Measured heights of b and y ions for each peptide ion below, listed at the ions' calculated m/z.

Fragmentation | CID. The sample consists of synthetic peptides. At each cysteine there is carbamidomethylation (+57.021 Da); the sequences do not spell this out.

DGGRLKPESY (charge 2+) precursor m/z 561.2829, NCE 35
<peak mz="182.08" i="3"/> <y1>
<peak mz="269.11" i="7"/> <y2>
<peak mz="314.18" i="6"/> <b6²⁺>
<peak mz="362.71" i="2"/> <b7²⁺>
<peak mz="386.18" i="4"/> <b4>
<peak mz="427.23" i="14"/> <b8²⁺>
<peak mz="470.75" i="24"/> <b9²⁺>
<peak mz="475.26" i="2"/> <y8²⁺>
<peak mz="495.21" i="48"/> <y4>
<peak mz="499.26" i="7"/> <b5>
<peak mz="503.77" i="100"/> <y9²⁺>
<peak mz="623.30" i="3"/> <y5>
<peak mz="627.36" i="58"/> <b6>
<peak mz="724.41" i="1"/> <b7>
<peak mz="736.39" i="2"/> <y6>
<peak mz="853.45" i="9"/> <b8>

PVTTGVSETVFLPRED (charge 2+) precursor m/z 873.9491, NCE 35
<peak mz="298.18" i="2"/> <b3>
<peak mz="399.22" i="2"/> <b4>
<peak mz="419.19" i="2"/> <y3>
<peak mz="456.25" i="2"/> <b5>
<peak mz="516.24" i="100"/> <y4>
<peak mz="555.31" i="9"/> <b6>
<peak mz="596.80" i="2"/> <y10²⁺>
<peak mz="629.33" i="38"/> <y5>
<peak mz="642.35" i="5"/> <b7>
<peak mz="646.33" i="2"/> <y11²⁺>
<peak mz="674.84" i="2"/> <y12²⁺>
<peak mz="725.36" i="2"/> <y13²⁺>
<peak mz="742.91" i="6"/> <b14²⁺>
<peak mz="771.39" i="19"/> <b8>
<peak mz="775.89" i="4"/> <y14²⁺>
<peak mz="776.39" i="40"/> <y6>
<peak mz="807.43" i="26"/> <b15²⁺>
<peak mz="825.42" i="3"/> <y15²⁺>
<peak mz="971.50" i="8"/> <b10>
<peak mz="976.51" i="15"/> <y8>
<peak mz="1105.55" i="7"/> <y9>
<peak mz="1118.57" i="19"/> <b11>
<peak mz="1192.58" i="27"/> <y10>
<peak mz="1231.66" i="36"/> <b12>
<peak mz="1291.65" i="4"/> <y11>
<peak mz="1348.67" i="7"/> <y12>
<peak mz="1449.72" i="5"/> <y13>
<peak mz="1550.77" i="5"/> <y14>

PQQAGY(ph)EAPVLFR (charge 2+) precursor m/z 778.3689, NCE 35
<peak mz="226.12" i="9"/> <b2>
<peak mz="322.19" i="13"/> <y2>
<peak mz="354.18" i="28"/> <b3>
<peak mz="425.21" i="21"/> <b4>
<peak mz="435.27" i="26"/> <y3>
<peak mz="482.24" i="4"/> <b5>
<peak mz="534.34" i="4"/> <y4>
<peak mz="566.27" i="3"/> <y9²⁺>
<peak mz="601.78" i="2"/> <y10²⁺>
<peak mz="631.39" i="100"/> <y5>
<peak mz="665.81" i="9"/> <y11²⁺>
<peak mz="702.43" i="41"/> <y6>
<peak mz="725.27" i="17"/> <b6>
<peak mz="729.84" i="21"/> <y12²⁺>
<peak mz="831.47" i="32"/> <y7>
<peak mz="854.31" i="16"/> <b7>
<peak mz="925.35" i="38"/> <b8>
<peak mz="1022.40" i="1"/> <b9>
<peak mz="1074.50" i="21"/> <y8>
<peak mz="1121.47" i="17"/> <b10>
<peak mz="1131.52" i="98"/> <y9>
<peak mz="1202.56" i="83"/> <y10>
<peak mz="1234.55" i="13"/> <b11>
<peak mz="1330.62" i="3"/> <y11>
<peak mz="1381.62" i="10"/> <b12>

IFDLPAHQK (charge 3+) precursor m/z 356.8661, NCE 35
<peak mz="147.11" i="2"/> <y1>
<peak mz="206.62" i="7"/> <y3²⁺>
<peak mz="242.14" i="1"/> <y4²⁺>
<peak mz="261.16" i="17"/> <b2>
<peak mz="275.17" i="2"/> <y2>
<peak mz="290.66" i="19"/> <y5²⁺>
<peak mz="347.21" i="20"/> <y6²⁺>
<peak mz="376.19" i="4"/> <b3>
<peak mz="404.72" i="100"/> <y7²⁺>
<peak mz="412.23" i="2"/> <y3>
<peak mz="461.74" i="2"/> <b8²⁺>
<peak mz="478.25" i="70"/> <y8²⁺>
<peak mz="483.27" i="2"/> <y4>
<peak mz="580.32" i="18"/> <y5>
<peak mz="693.40" i="1"/> <y6>

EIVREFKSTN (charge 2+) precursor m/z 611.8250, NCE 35
<peak mz="243.13" i="14"/> <b2>
<peak mz="342.20" i="7"/> <b3>
<peak mz="387.71" i="2"/> <b6²⁺>
<peak mz="441.23" i="12"/> <y7²⁺>
<peak mz="449.24" i="2"/> <y4>
<peak mz="451.76" i="2"/> <b7²⁺>
<peak mz="490.76" i="100"/> <y8²⁺>
<peak mz="495.27" i="3"/> <b8²⁺>
<peak mz="498.30" i="2"/> <b4>
<peak mz="545.80" i="2"/> <b9²⁺>
<peak mz="547.30" i="29"/> <y9²⁺>
<peak mz="596.30" i="3"/> <y5>
<peak mz="881.45" i="46"/> <y7>
<peak mz="980.52" i="26"/> <y8>

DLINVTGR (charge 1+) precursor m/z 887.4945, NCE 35
<peak mz="342.20" i="2"/> <b3>
<peak mz="432.26" i="2"/> <y4>
<peak mz="456.25" i="4"/> <b4>
<peak mz="546.30" i="3"/> <y5>
<peak mz="555.31" i="6"/> <b5>
<peak mz="656.36" i="2"/> <b6>
<peak mz="659.38" i="3"/> <y6>
<peak mz="713.38" i="1"/> <b7>
<peak mz="772.47" i="100"/> <y7>

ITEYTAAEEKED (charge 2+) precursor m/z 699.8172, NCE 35
<peak mz="215.14" i="5"/> <b2>
<peak mz="263.09" i="6"/> <y2>
<peak mz="344.18" i="6"/> <b3>
<peak mz="391.18" i="18"/> <y3>
<peak mz="446.70" i="3"/> <y8²⁺>
<peak mz="507.24" i="9"/> <b4>
<peak mz="520.22" i="24"/> <y4>
<peak mz="568.78" i="10"/> <b10²⁺>
<peak mz="592.75" i="15"/> <y10²⁺>
<peak mz="608.29" i="8"/> <b5>
<peak mz="633.30" i="100"/> <b11²⁺>
<peak mz="643.28" i="16"/> <y11²⁺>
<peak mz="649.27" i="33"/> <y5>
<peak mz="679.33" i="22"/> <b6>
<peak mz="720.30" i="40"/> <y6>
<peak mz="750.37" i="12"/> <b7>
<peak mz="791.34" i="37"/> <y7>
<peak mz="879.41" i="12"/> <b8>
<peak mz="892.39" i="36"/> <y8>
<peak mz="1008.45" i="20"/> <b9>
<peak mz="1055.45" i="23"/> <y9>
<peak mz="1136.55" i="25"/> <b10>
<peak mz="1184.50" i="30"/> <y10>
<peak mz="1265.59" i="6"/> <b11>
<peak mz="1285.54" i="6"/> <y11>

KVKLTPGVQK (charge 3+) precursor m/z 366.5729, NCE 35
<peak mz="147.11" i="5"/> <y1>
<peak mz="228.17" i="4"/> <b2>
<peak mz="264.66" i="100"/> <y5²⁺>
<peak mz="275.17" i="2"/> <y2>
<peak mz="285.70" i="11"/> <b5²⁺>
<peak mz="315.18" i="6"/> <y6²⁺>
<peak mz="334.23" i="2"/> <b6²⁺>
<peak mz="374.24" i="4"/> <y3>
<peak mz="412.27" i="5"/> <b8²⁺>
<peak mz="431.26" i="19"/> <y4>
<peak mz="435.77" i="5"/> <y8²⁺>
<peak mz="476.30" i="8"/> <b9²⁺>
<peak mz="485.31" i="20"/> <y9²⁺>
<peak mz="528.31" i="55"/> <y5>
<peak mz="570.40" i="12"/> <b5>
<peak mz="629.36" i="1"/> <y6>
<peak mz="742.45" i="2"/> <y7>

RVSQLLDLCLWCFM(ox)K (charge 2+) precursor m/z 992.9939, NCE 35
<peak mz="601.25" i="20"/> <y4>
<peak mz="697.44" i="20"/> <b6>
<peak mz="787.33" i="20"/> <y5>
<peak mz="812.46" i="100"/> <b7>
<peak mz="925.55" i="30"/> <b8>
<peak mz="1060.44" i="10"/> <y7>
<peak mz="1085.58" i="10"/> <b9>
<peak mz="1173.53" i="50"/> <y8>
<peak mz="1198.66" i="30"/> <b10>
<peak mz="1384.74" i="40"/> <b11>
<peak mz="1544.77" i="10"/> <b12>
<peak mz="1691.84" i="10"/> <b13>

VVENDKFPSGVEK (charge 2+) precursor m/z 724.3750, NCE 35
<peak mz="276.16" i="5"/> <y2>
<peak mz="328.19" i="1"/> <b3>
<peak mz="375.22" i="4"/> <y3>
<peak mz="432.25" i="5"/> <y4>
<peak mz="503.76" i="8"/> <y9²⁺>
<peak mz="519.28" i="3"/> <y5>
<peak mz="557.26" i="1"/> <b5>
<peak mz="560.79" i="7"/> <y10²⁺>
<peak mz="586.80" i="2"/> <b11²⁺>
<peak mz="616.33" i="100"/> <y6>
<peak mz="625.31" i="21"/> <y11²⁺>
<peak mz="651.32" i="1"/> <b12²⁺>
<peak mz="674.84" i="9"/> <y12²⁺>
<peak mz="685.35" i="12"/> <b6>
<peak mz="763.40" i="29"/> <y7>
<peak mz="832.42" i="23"/> <b7>
<peak mz="891.49" i="1"/> <y8>
<peak mz="929.47" i="2"/> <b8>
<peak mz="1006.52" i="4"/> <y9>
<peak mz="1016.50" i="2"/> <b9>
<peak mz="1073.53" i="3"/> <b10>
<peak mz="1120.56" i="11"/> <y10>
<peak mz="1172.59" i="7"/> <b11>
<peak mz="1249.61" i="10"/> <y11>
<peak mz="1301.64" i="7"/> <b12>

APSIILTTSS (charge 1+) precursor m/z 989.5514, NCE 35
<peak mz="369.21" i="7"/> <b4>
<peak mz="482.30" i="63"/> <b5>
<peak mz="508.26" i="7"/> <y5>
<peak mz="595.38" i="100"/> <b6>
<peak mz="621.35" i="26"/> <y6>
<peak mz="696.43" i="86"/> <b7>
<peak mz="734.43" i="12"/> <y7>
<peak mz="797.48" i="88"/> <b8>
<peak mz="821.46" i="14"/> <y8>
<peak mz="884.51" i="53"/> <b9>
<peak mz="918.51" i="21"/> <y9>